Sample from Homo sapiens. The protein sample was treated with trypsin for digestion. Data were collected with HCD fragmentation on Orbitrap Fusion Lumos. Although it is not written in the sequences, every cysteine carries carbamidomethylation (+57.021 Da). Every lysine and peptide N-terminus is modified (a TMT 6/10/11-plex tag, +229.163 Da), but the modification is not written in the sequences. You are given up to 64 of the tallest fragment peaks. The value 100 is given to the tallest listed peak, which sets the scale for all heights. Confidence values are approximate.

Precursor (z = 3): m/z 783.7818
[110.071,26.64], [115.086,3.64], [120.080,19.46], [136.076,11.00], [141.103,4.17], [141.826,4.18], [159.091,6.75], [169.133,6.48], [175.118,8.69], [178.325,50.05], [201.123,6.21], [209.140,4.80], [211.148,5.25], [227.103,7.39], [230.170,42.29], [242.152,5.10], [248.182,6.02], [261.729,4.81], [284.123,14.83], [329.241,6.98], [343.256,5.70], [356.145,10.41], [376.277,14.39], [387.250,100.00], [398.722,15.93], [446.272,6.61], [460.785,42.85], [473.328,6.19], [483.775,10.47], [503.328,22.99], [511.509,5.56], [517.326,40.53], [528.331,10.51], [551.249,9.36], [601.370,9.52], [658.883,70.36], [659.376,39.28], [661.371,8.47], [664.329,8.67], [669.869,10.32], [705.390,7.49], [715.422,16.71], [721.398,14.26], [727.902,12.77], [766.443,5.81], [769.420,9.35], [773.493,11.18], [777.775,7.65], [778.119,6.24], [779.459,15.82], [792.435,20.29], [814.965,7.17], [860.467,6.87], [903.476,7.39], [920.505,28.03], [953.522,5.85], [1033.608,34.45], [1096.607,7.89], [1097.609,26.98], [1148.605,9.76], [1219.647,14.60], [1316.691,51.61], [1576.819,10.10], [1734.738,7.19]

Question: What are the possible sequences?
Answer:
1. AKDFLPADIQAQFAISR (prob. 0.99)

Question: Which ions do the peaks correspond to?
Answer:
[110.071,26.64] [?], [115.086,3.64] [?], [120.080,19.46] [immonium F], [136.076,11.00] [?], [141.103,4.17] [?], [141.826,4.18] [?], [159.091,6.75] [?], [169.133,6.48] [?], [175.118,8.69] [y1], [178.325,50.05] [?], [201.123,6.21] [int. IS], [209.140,4.80] [?], [211.148,5.25] [?], [227.103,7.39] [?], [230.170,42.29] [tag ion], [242.152,5.10] [int. IQ], [248.182,6.02] [?], [261.729,4.81] [?], [284.123,14.83] [int. PAD], [329.241,6.98] [?], [343.256,5.70] [?], [356.145,10.41] [?], [376.277,14.39] [?], [387.250,100.00] [b3^2+], [398.722,15.93] [?], [446.272,6.61] [y4], [460.785,42.85] [b4^2+], [473.328,6.19] [?], [483.775,10.47] [?], [503.328,22.99] [?], [511.509,5.56] [?], [517.326,40.53] [b5^2+], [528.331,10.51] [?], [551.249,9.36] [?], [601.370,9.52] [b7^2+], [658.883,70.36] [b8^2+], [659.376,39.28] [?], [661.371,8.47] [?], [664.329,8.67] [?], [669.869,10.32] [?], [705.390,7.49] [?], [715.422,16.71] [b9^2+], [721.398,14.26] [y6], [727.902,12.77] [?], [766.443,5.81] [?], [769.420,9.35] [?], [773.493,11.18] [b3], [777.775,7.65] [p-18^3+], [778.119,6.24] [p-17^3+], [779.459,15.82] [b10^2+], [792.435,20.29] [y7], [814.965,7.17] [b11^2+], [860.467,6.87] [?], [903.476,7.39] [y8-17], [920.505,28.03] [y8], [953.522,5.85] [?], [1033.608,34.45] [?], [1096.607,7.89] [?], [1097.609,26.98] [?], [1148.605,9.76] [y10], [1219.647,14.60] [y11], [1316.691,51.61] [y12], [1576.819,10.10] [?], [1734.738,7.19] [?]

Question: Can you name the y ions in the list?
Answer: y1, y4, y6, y7, y8, y10, y11 and y12.